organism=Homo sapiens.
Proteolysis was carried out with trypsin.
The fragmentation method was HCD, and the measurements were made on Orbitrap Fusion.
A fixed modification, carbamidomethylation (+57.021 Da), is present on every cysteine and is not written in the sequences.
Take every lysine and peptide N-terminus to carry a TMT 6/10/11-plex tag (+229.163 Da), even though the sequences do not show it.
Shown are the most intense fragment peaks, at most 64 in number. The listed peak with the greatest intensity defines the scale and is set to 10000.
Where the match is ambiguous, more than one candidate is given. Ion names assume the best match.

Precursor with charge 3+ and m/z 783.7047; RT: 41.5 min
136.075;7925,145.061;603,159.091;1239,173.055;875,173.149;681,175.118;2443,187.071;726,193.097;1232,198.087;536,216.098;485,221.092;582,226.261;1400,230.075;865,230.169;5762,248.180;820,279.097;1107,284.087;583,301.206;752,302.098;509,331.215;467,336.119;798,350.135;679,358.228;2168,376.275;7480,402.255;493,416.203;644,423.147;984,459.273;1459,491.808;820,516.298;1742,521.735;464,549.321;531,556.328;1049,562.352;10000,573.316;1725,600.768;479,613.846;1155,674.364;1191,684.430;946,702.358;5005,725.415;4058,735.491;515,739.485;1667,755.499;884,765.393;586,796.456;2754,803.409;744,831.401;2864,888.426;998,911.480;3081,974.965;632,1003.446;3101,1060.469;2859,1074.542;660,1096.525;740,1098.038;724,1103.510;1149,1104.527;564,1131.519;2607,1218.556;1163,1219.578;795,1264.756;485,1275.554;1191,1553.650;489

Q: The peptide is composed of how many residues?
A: The peptide is 18 residues long.

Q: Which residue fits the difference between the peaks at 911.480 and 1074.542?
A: The gap is 163.062, which matches tyrosine (Y), residue mass 163.063.

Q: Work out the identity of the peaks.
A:
Imm-Y	136.08
int. SG	145.06
Imm-W	159.09
int. GD	173.06
int. GE	187.07
int. GY-CO	193.10
int. TGG-H2O	198.09
int. TGG	216.10
int. GY	221.09
int. GDG	230.08
whole tag	230.17
int. YD	279.10
int. EGD-H2O	284.09
int. EGD	302.10
int. GYD	336.12
int. YDA	350.14
b1	358.23
y1	376.28
int. SGYD	423.15
b2	459.27
b3	516.30
y2	562.35
b4	573.32
a5	674.36
b5	702.36
y3	725.42
y4	796.46
a6	803.41
b6	831.40
b7	888.43
y5	911.48
b8	1003.45
b9	1060.47
y6	1074.54
a10	1103.51
b10	1131.52
b12	1275.55
b14	1553.65

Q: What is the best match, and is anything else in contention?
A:
1. QTGGEEGDGASGYDAYWK | 99%

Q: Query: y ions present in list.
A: y1, y2, y3, y4, y5 and y6.

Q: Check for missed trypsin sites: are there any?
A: No.

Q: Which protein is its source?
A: Zinc finger protein 330 (ZNF330, Q9Y3S2), residues 238 to 255.

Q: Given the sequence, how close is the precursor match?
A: -1.7 ppm, based on a calculated m/z of 783.7060.